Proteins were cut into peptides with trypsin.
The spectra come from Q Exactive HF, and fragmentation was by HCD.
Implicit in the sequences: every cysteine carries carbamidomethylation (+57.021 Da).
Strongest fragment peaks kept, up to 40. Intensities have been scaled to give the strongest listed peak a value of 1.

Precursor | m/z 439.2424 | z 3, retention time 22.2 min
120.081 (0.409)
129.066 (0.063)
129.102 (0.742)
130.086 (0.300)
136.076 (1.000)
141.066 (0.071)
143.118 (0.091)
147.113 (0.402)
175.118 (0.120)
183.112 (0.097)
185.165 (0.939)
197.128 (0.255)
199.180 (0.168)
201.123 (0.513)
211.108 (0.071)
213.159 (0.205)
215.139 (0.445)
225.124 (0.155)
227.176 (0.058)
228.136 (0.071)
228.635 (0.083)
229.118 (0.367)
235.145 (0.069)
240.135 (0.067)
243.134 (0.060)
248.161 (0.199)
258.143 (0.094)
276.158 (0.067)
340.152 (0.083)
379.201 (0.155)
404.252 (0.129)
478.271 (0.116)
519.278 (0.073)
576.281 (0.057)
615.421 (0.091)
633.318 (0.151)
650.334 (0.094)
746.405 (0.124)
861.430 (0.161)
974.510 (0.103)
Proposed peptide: IVELDLNDKEK
Confidence in the match: 99%
Modified residues: none
Formula: C57H98N14O21
Calculated monoisotopic mass: 1314.7031 Da
Explained intensity: 41%
Bonds covered: 9 of 10
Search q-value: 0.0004
Residues the ladder does not order: I1-V2
Matched peaks:
* 185.165 = a2
* 129.102 = y1-H2O
* 147.113 = y1
* 130.086 = y1-NH3
* 213.159 = b2
* 861.430 = y7
* 633.318 = y5
* 404.252 = y3
* 746.405 = y6
* 974.510 = y8
* 258.143 = y2-H2O
* 519.278 = y4
* 276.158 = y2